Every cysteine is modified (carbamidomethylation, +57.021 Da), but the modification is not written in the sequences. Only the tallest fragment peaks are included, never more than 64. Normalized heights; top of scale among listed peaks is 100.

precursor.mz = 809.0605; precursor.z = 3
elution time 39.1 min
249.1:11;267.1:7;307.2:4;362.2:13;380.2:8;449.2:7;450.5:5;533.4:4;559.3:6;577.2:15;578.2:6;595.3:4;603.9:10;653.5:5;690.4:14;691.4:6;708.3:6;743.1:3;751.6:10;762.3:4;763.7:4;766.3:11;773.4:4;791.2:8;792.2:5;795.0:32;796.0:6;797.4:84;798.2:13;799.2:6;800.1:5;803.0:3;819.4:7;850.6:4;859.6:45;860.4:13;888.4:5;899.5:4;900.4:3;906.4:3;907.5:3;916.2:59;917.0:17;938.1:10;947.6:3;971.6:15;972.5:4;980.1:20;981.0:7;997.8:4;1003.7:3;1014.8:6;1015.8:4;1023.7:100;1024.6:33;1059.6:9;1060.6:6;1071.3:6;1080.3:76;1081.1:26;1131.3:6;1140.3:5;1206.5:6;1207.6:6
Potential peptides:
#1 EHLSQLESPVVFCHNDLLCK	confident, 99%
Monoisotopic mass: 2424.1566 Da
Precursor error: +1.3 ppm
Matched intensity: 61%
Bond coverage: 15 of 19
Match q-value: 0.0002
Neutral mass: 2424.160 Da
Order taken from the database: P9-V10, N15-D16, C19-K20
Assignments: 249.1 [b2-H2O], 267.1 [b2], 307.2 [y2], 362.2 [b3-H2O], 380.2 [b3], 449.2 [b4-H2O], 533.4 [y4], 577.2 [b5-H2O], 595.3 [b5], 603.9 [y9(2+)], 653.5 [y10(2+)], 690.4 [b6-H2O], 691.4 [b6-H2O M+1], 708.3 [b6], 751.6 [y12(2+)], 762.3 [y6], 766.3 [y19(3+)], 795.0 [y13(2+)], 819.4 [b7-H2O], 859.6 [y14(2+)], 899.5 [y7], 906.4 [b8-H2O], 916.2 [y15(2+)], 938.1 [b16-H2O(2+)], 980.1 [y16(2+)], 1023.7 [y17(2+)], 1059.6 [y8], 1060.6 [y8 M+1], 1080.3 [y18(2+)], 1206.5 [y9]

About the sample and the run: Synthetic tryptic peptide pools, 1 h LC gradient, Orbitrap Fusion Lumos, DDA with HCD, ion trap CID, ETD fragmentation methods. The sample: run type: standard; material: synthetic tryptic peptide pool. These are CID spectra. Fragments were measured at unit resolution, so match them within 0.5 m/z. The sample consists of synthetic peptides.